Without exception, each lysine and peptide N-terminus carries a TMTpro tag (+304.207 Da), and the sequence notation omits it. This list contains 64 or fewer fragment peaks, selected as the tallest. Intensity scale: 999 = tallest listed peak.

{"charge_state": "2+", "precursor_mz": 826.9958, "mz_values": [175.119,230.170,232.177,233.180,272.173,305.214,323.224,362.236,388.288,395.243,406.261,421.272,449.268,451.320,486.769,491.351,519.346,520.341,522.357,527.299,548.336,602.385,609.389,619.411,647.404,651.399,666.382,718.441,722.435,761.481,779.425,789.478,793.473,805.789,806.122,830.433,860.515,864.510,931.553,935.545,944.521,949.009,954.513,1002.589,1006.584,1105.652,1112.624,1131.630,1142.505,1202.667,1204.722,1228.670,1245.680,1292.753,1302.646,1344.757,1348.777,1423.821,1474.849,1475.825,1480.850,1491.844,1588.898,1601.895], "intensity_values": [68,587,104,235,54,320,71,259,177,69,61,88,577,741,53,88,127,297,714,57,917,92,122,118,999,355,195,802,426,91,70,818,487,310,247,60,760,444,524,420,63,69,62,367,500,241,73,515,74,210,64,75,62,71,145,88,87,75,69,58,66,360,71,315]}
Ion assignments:
* 647.404 = b4
* 548.336 = b3
* 789.478 = b6
* 718.441 = b5
* 860.515 = b7
* 451.320 = y1
* 522.357 = y2
* 449.268 = b2
* 931.553 = b8
* 1131.630 = b10
* 1006.584 = y8
* 793.473 = y5
* 864.510 = y6
* 722.435 = y4
* 935.545 = y7
* 1002.589 = b9
* 651.399 = y3
* 305.214 = intact tag
* 520.341 = a3
* 362.236 = b1
* 1105.652 = y9
* 1202.667 = b11
* 619.411 = a4
* 761.481 = a6
* 421.272 = a2
* 1204.722 = y10
Hits:
1. GSVVAAAAAEAK (confidence 0.99)
Modified residues: only the fixed ones; Elemental formula: C60[13C]14H127N15[15N]4O22; Calculated monoisotopic mass: 1651.9754 Da; Precursor error: +1.0 ppm; Matched intensity: 72%; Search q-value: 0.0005; Protein match: Methyl-CpG-binding protein 2 (Mecp2, Q9Z2D6); Protein positions: 273-284; Taxon: Mus musculus; Specificity: one end was not made by the enzyme

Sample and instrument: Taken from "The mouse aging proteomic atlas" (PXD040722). The sample was prepared from Mus musculus. Recorded for this sample: strain: C57BL/6J; genotype: wild type; mixed in run: ages 6, 15, 24 and 30 months. Protease for the digest: trypsin. The instrument used was Orbitrap Fusion Lumos.